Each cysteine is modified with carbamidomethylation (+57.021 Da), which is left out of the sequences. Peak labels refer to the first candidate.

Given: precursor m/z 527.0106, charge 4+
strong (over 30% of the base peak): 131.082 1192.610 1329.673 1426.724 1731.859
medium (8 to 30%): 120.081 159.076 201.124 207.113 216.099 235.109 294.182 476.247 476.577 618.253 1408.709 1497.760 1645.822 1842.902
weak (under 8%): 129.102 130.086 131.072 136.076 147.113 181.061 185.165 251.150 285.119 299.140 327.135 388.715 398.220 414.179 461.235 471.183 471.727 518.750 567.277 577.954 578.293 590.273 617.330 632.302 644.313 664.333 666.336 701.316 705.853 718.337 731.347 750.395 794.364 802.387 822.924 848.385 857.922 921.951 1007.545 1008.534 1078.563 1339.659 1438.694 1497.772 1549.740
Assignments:
- y1, 147.113
- y2, 294.182
- y5, 617.330
- y9, 1078.563
- y10, 1192.610
- y11, 1329.673
- y12, 1426.724
- y12+++, 476.247
- y13, 1497.760
- y14++, 822.924
- y15, 1731.859
- y15+++, 577.954
- b2, 159.076
- y1-H2O, 129.102
- y1-NH3, 130.086
- y12-H2O, 1408.709
- y15-NH3++, 857.922
- y16-NH3, 1842.902
- y16-NH3++, 921.951
- a2, 131.082
- SF-CO internal, 207.113
- SQ internal, 216.099
- SF internal, 235.109
- immonium F, 120.081
- y12+++ iso1, 476.577
Possible peptides: {"SASQSFAPHNASFRPPEFK": 0.99}
PTMs: none
Intensity explained: 72%
Protein: Disks large-associated protein 5 (LOC113498094, A0A7E5VZM5)
Location: 151-169
Observed mass: 2104.013 Da

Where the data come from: Species listed for the study: Spodoptera frugiperda and Trichoplusia ni. Experimental condition: strain: High Five; material: cells; extract: tryptic peptides, high pH reversed-phase prefractionated; method: MaxQuant Andromeda peak list, HCD FTMS. Peptides were produced with trypsin as the protease. Where isotope peaks gave a fragment's charge, it was converted to its singly charged m/z.